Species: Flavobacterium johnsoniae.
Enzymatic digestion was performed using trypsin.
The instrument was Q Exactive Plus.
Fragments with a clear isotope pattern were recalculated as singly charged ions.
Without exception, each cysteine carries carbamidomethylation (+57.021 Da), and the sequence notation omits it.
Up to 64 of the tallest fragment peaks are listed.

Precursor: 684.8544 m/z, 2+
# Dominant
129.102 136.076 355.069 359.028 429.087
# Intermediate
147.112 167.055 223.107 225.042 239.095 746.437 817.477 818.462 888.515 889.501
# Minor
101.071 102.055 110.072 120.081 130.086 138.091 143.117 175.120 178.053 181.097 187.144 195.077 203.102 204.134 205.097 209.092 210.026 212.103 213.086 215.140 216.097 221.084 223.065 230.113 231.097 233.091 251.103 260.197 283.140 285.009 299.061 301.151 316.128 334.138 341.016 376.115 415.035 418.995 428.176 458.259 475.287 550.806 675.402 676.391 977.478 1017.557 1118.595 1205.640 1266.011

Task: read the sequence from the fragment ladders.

With m/z 684.8544 and charge 2+, the precursor has a neutral mass of 1367.694 Da.

y series from the C-terminal end, starting value H2O + H+ (19.018):
y1 147.112: +128.094 = K
y2 260.197: +113.085 = L/I
y4 475.287: +215.090 = maybe N + T, or Q + S; order not shown
y6 675.402: +200.115 = maybe L/I + S, or T + V; order not shown
y7 746.437: +71.035 = A
y8 817.477: +71.040 = A
y9 888.515: +71.038 = A
y10 1017.557: +129.042 = tentatively E
y11 1118.595: +101.038 = T
y12 1205.640: +87.045 = S
Taking the last y ion from MH+ leaves 163.06 = Y

That gives YST<129.042>AAA<200.115><215.090>LK; these steps do not settle the rest. L = Leu or Ile.

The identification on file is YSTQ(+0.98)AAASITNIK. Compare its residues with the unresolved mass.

Q(+0.98) accounts for the 129.042 gap (calc. 129.043).
SI accounts for the 200.115 gap (calc. 200.116).
TN accounts for the 215.090 gap (calc. 215.091).
Whole peptide: calculated 1367.693 Da, measured 1367.694.

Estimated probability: 98%
Labelled peaks:
  147.112 y1
  260.197 y2
  475.287 y4
  675.402 y6
  746.437 y7
  817.477 y8
  888.515 y9
  1017.557 y10
  1118.595 y11
  1205.640 y12
  251.103 b2
  129.102 y1-H2O
  130.086 y1-NH3
  458.259 y4-NH3
  550.806 y11-H2O^2
  233.091 b2-H2O
  334.138 b3-H2O
  223.107 a2
  212.103 internal-AAS-H2O
  230.113 internal-AAS
  301.151 internal-AAAS
  136.076 imm Y